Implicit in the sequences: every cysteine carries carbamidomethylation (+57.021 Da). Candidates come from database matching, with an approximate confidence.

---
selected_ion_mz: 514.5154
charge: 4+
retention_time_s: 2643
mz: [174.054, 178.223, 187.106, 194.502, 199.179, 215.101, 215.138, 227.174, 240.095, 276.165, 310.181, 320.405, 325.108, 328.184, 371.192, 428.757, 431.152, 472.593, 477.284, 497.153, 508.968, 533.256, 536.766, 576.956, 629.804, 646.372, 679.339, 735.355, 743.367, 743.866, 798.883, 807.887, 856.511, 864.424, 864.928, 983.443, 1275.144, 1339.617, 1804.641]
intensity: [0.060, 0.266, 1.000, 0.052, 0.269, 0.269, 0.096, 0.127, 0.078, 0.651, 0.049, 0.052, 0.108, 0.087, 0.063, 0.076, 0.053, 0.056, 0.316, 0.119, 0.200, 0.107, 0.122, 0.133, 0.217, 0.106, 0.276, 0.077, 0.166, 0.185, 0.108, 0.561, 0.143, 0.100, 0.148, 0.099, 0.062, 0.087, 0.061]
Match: DVLLEQVWGYRHPADTR
Match probability: 99%
Elemental formula: C92H139N27O27
Calculated mass: 2054.0334 Da
Precursor mass error: -0.4 ppm
Protein match: DNA-binding response regulator MtrA (mtrA, A0QTK2)
Position in protein: 176-192
Ions assigned: 187.11 -> a2, 199.18 -> internal LL-CO, 215.10 -> b2, 227.17 -> internal LL, 276.17 -> y2, 328.18 -> b3, 371.19 -> internal LEQ, 536.77 -> y9²⁺, 629.80 -> y10²⁺, 679.34 -> y11²⁺, 743.37 -> y12²⁺, 743.87 -> y12²⁺ isotope, 798.88 -> y13-H2O²⁺, 807.89 -> y13²⁺, 864.42 -> y14²⁺, 864.93 -> y14²⁺ isotope

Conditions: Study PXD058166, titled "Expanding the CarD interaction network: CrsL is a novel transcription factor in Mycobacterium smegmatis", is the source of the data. Sample species: Mycolicibacterium smegmatis. Conditions of this sample: material: cells; genotype: CarD-FLAG; treatment: anhydrotetracycline induction; dose: 1 ng/mL anhydrotetracycline; time: stationary phase (24 h); medium: Middlebrook 7H9 with 0.2% glycerol and 0.05% Tween 80; extract: anti-FLAG immunoprecipitation eluate. The proteins were cleaved with trypsin. Fragmentation: HCD; instrument: Orbitrap Fusion Lumos.